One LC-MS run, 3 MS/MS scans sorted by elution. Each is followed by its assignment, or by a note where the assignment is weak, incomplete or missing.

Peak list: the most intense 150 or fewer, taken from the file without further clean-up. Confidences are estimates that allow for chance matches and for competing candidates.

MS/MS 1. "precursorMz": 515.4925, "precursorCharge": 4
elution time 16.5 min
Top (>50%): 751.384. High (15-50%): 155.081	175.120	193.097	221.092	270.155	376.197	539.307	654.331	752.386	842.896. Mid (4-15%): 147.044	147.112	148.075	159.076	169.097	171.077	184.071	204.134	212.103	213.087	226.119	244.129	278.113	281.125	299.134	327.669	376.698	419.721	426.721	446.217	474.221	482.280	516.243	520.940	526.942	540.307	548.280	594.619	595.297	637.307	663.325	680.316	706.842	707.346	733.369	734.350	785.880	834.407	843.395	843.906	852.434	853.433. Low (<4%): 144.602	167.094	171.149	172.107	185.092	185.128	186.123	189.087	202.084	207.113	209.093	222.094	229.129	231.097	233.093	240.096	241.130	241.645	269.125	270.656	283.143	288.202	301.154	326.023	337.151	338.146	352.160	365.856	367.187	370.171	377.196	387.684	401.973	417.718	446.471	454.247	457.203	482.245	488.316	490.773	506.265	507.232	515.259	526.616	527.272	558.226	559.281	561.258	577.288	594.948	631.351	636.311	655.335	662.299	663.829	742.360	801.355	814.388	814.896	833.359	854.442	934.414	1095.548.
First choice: unknown

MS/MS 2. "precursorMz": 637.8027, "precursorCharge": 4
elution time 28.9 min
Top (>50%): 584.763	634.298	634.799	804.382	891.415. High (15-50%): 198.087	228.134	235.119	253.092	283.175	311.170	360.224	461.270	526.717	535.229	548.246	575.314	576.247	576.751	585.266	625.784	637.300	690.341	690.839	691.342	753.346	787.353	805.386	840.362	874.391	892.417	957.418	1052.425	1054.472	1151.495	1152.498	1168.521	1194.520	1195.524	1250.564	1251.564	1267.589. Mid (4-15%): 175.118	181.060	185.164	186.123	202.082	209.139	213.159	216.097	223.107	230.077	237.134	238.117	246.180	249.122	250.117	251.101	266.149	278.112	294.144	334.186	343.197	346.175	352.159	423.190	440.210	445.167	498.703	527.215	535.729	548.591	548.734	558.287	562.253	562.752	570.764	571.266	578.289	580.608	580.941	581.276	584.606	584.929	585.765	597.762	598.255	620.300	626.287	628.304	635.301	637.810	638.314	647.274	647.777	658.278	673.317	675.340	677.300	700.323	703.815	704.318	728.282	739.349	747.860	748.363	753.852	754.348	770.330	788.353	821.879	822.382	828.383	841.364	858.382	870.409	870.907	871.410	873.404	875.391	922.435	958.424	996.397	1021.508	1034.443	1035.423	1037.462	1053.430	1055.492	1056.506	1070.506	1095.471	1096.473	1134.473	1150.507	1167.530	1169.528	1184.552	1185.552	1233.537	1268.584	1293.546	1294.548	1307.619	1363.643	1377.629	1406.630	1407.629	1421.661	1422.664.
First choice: none found

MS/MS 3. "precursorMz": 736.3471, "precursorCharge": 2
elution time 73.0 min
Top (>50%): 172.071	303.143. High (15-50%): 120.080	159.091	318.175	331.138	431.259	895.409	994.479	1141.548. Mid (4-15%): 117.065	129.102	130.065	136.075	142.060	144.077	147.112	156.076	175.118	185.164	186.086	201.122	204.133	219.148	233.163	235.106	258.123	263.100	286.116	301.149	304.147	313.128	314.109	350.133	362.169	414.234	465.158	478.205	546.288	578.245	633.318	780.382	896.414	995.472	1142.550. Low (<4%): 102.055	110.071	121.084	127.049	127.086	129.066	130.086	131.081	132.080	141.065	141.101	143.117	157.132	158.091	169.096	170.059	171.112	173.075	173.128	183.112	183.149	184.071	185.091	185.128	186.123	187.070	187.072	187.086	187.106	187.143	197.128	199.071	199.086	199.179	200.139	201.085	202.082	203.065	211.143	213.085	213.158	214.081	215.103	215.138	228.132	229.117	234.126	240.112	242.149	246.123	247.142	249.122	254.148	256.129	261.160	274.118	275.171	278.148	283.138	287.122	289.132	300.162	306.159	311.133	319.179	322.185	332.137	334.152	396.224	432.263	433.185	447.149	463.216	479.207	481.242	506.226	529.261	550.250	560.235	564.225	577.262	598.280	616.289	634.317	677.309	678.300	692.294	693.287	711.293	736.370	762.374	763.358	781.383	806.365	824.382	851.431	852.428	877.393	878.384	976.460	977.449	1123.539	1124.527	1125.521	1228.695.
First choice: (cam)-SWFVDFSDLNGK - 0.65; anything else - 0.35
What each peak is:
147.11	y1
204.13	y2
318.18	y3
431.26	y4
546.29	y5
633.32	y6
780.38	y7
895.41	y8
994.48	y9
1141.55	y10
331.14	b2
478.21	b3
692.29	b5
129.10	y1-H2O
130.09	y1-NH3
186.12	y2-H2O
187.11	y2-NH3
301.15	y3-NH3
414.23	y4-NH3
529.26	y5-NH3
616.29	y6-NH3
762.37	y7-H2O
763.36	y7-NH3
877.39	y8-H2O
878.38	y8-NH3
976.46	y9-H2O
977.45	y9-NH3
1123.54	y10-H2O
1124.53	y10-NH3
313.13	b2-H2O
117.07	a1
303.14	a2
144.08	int NG-CO
172.07	int NG
200.14	int LN-CO
201.12	int DL-CO
203.07	int SD
215.10	int VD
219.15	int FV-CO
228.13	int LN
229.12	int DL
235.11	int FS
247.14	int FV
263.10	int DF
306.16	int WF-CO
334.15	int WF
350.13	int DFS
362.17	int FVD
463.22	int FSDL
465.16	int DFSD
120.08	immonium F
159.09	immonium W
121.08	immonium F+i
173.08	int NG+i
304.15	a2+i
319.18	y3+i
432.26	y4+i
479.21	b3+i
634.32	y6+i
781.38	y7+i
896.41	y8+i
1125.52	y10-NH3+i
1142.55	y10+i

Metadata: Sample from Phaeodactylum tricornutum. Conditions of this sample: material: cells. The peptides result from digestion with trypsin. Data were collected on Q Exactive Plus.